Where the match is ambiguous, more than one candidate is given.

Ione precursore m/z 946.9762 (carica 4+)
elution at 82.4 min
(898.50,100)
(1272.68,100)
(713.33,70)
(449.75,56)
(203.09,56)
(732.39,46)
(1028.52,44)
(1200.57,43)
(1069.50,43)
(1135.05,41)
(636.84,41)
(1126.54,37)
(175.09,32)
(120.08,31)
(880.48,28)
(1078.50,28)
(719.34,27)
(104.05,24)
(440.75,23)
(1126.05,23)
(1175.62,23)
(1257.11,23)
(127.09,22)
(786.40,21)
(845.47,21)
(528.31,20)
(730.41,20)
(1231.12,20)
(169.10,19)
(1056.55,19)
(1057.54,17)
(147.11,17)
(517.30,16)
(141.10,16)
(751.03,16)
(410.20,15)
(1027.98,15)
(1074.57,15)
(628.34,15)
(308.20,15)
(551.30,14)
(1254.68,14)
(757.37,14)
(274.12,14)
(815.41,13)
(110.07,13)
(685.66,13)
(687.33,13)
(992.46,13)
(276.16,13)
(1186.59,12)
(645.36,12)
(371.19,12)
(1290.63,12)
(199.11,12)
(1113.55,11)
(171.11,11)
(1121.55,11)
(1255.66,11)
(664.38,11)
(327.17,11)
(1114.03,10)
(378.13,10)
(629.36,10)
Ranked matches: {"(carb)-VISHAISEHVEDAGVHSGDATLMLPTQTISQGAIEK": 0.90}
Mods: carbamylation on the N-terminus | Molecular formula: C161H262N46O57S | Monoisotopic mass: 3783.8738 Da | Precursor error: +0.5 ppm | Intensity explained: 48% | Bonds covered: 16 of 35 | Source protein: Carbamoyl-phosphate synthase [ammonia], mitochondrial (CPS1, P31327) | Position in protein: 1187-1222 | Protein's organism: Homo sapiens | Precursor neutral mass: 3783.876 Da
Peak annotations:
| m/z | ion |
|---|---|
| 1272.68 | y12 |
| 732.39 | y7 |
| 1200.57 | b23++ |
| 1069.50 | b21-H2O++ |
| 1135.05 | b22++ |
| 636.84 | y12++ |
| 1126.54 | b22-H2O++ 13C |
| 1078.50 | b21++ |
| 719.34 | b21+++ |
| 104.05 | immonium M |
| 1126.05 | b22-H2O++ |
| 1175.62 | y11 |
| 1257.11 | b24++ |
| 845.47 | y8 |
| 147.11 | y1 |
| 517.30 | y5 |
| 1027.98 | b20++ |
| 1074.57 | y10 |
| 551.30 | b5 |
| 1254.68 | y12-H2O |
| 110.07 | immonium H |
| 685.66 | b20+++ |
| 992.46 | b19++ |
| 276.16 | y2 |
| 645.36 | y6 |
| 371.19 | int. GAIE |
| 199.11 | int. PT |
| 171.11 | int. PT-CO |
| 1255.66 | y12-NH3 |
| 664.38 | b6 |
| 327.17 | int. PTQ |

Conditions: Taxon: Homo sapiens. The study tests whether extracting human tissue proteins with Triton X-100/TBS buffer, enriching low-abundance proteins with ProteoMiner and fractionating peptides helps find 'missing proteins' not yet confirmed by mass spectrometry. Bladder, colon, kidney and liver tissues were each analysed as many peptide fractions. Candidates were then checked by PRM. Sample conditions: material: liver tissue; method: LC-MS/MS, Q Exactive HF. Proteins were proteolysed with trypsin. MS/MS fragmentation: HCD.